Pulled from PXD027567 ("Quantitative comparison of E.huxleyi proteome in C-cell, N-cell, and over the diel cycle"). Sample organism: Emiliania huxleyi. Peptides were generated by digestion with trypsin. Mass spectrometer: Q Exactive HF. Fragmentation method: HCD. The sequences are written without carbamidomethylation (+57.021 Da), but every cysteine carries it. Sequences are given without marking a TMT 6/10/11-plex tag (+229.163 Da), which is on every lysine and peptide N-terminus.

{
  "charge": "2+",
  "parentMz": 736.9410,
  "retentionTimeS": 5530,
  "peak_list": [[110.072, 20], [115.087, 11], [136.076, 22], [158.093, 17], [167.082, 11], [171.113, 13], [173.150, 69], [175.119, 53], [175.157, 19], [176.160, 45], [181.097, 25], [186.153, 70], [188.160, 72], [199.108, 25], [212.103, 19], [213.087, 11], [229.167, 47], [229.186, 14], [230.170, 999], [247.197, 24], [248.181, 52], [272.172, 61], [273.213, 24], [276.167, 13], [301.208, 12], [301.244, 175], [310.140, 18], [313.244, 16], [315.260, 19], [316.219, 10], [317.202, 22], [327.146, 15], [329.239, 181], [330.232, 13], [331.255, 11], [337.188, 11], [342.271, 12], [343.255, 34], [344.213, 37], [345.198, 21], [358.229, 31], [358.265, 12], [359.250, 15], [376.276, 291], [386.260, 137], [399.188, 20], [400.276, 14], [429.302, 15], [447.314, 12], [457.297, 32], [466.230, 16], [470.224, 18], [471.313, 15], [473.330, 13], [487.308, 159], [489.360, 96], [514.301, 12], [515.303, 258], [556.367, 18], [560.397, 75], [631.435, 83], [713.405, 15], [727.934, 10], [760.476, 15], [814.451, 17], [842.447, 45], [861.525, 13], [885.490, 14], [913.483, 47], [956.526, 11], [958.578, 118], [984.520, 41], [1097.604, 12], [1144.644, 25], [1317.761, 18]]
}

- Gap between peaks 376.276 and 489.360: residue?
  The gap equals 113.084 and corresponds to leucine or isoleucine (L/I), which has a residue mass of 113.084.

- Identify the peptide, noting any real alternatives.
  VGEPTEAALK
Certainty: very strong, 99%

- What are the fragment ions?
  171.113 (internal-PT-CO) | 181.097 (internal-PT-H2O) | 199.108 (internal-PT) | 230.170 (intact tag) | 301.244 (a1) | 329.239 (b1) | 358.265 (a2) | 359.250 (y1-NH3) | 376.276 (y1) | 386.260 (b2) | 399.188 (internal-PTEA) | 470.224 (internal-PTEAA) | 487.308 (a3) | 489.360 (y2) | 515.303 (b3) | 560.397 (y3) | 631.435 (y4) | 713.405 (b5) | 727.934 (prec-H2O^2+) | 760.476 (y5) | 814.451 (a6) | 842.447 (b6) | 861.525 (y6) | 885.490 (a7) | 913.483 (b7) | 956.526 (a8) | 958.578 (y7) | 984.520 (b8) | 1097.604 (b9) | 1144.644 (y9)